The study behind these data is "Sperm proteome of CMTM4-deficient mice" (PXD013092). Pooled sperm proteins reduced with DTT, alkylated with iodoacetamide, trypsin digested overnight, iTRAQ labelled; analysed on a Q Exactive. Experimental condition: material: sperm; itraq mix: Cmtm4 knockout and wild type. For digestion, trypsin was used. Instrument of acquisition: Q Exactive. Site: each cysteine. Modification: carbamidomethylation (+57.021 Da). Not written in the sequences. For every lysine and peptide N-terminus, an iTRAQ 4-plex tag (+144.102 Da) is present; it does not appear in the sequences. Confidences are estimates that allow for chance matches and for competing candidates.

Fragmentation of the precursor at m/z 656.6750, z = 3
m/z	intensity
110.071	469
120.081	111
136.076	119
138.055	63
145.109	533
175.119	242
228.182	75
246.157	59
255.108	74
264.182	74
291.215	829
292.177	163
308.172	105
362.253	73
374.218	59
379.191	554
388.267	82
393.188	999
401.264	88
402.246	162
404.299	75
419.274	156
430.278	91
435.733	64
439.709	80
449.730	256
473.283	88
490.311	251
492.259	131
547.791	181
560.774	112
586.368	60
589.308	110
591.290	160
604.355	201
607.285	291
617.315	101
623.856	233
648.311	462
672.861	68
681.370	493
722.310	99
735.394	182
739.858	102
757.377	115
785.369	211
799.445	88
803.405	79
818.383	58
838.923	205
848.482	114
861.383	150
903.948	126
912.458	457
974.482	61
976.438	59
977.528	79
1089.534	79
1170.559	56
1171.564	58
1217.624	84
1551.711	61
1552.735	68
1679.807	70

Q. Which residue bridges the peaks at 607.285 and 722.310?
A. The step is 115.025; aspartate (D) has residue mass 115.027 and matches it.

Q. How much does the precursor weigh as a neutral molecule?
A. Mass (neutral) 1967.003 Da, computed as (m/z − 1.00728) × 3.

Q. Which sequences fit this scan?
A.
#1 FAEDDRIELMNAQK: 0.99

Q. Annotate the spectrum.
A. 120.081 (immonium F), 145.109 (cleaved tag), 264.182 (a1+), 291.215 (y1+), 292.177 (b1+), 401.264 (y2-H2O+), 402.246 (y2-NH3+), 419.274 (y2+), 439.709 (b6++), 473.283 (y3-NH3+), 490.311 (y3+), 492.259 (b3+), 560.774 (b8++), 604.355 (y4+), 607.285 (b4+), 617.315 (b9++), 623.856 (y9++), 672.861 (y10-NH3++), 681.370 (y10++), 722.310 (b5+), 735.394 (y5+), 739.858 (b11++), 803.405 (y12++), 838.923 (y13++), 848.482 (y6+), 861.383 (b6-NH3+), 977.528 (y7+)

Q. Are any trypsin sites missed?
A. 1 left uncut: after R6.

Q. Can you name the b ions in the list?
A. b1, b3, b4, b5, b6, b8, b9 and b11.